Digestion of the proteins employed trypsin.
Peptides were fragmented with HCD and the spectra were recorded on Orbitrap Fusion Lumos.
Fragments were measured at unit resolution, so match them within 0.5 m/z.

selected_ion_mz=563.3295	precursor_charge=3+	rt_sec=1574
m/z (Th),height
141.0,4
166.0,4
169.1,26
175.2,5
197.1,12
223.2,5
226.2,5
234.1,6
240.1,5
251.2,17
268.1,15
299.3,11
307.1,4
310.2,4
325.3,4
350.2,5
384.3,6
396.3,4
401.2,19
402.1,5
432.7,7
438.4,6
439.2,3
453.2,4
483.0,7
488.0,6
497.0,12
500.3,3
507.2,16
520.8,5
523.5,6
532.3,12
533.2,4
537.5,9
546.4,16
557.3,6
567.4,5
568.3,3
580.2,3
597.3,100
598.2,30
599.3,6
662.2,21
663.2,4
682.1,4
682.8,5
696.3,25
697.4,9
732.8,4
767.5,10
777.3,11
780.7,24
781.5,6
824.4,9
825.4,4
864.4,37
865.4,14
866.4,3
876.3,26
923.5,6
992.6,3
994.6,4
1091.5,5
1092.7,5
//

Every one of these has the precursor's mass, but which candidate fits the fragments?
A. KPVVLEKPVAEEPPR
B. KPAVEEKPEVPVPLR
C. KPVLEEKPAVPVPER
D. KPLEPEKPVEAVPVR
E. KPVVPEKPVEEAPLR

C
Count of matched b and y ions: 7 for A, 5 for B, 21 for C, 5 for D and 7 for E.

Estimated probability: 99%
Peaks accounted for:
175.2	y1
226.2	b2
299.3	y5++
307.1	b3-H2O
325.3	b3
401.2	y3
402.1	y3 isotope
432.7	y8++
438.4	b4
497.0	y9++ or b9++
500.3	y4
537.5	b10-H2O++
546.4	b10++
567.4	b5
580.2	y5-NH3
597.3	y5
598.2	y5 isotope
696.3	b6 or y6
767.5	y7
780.7	y14++
824.4	b7
825.4	b7 isotope
864.4	y8
865.4	y8 isotope
1091.5	b10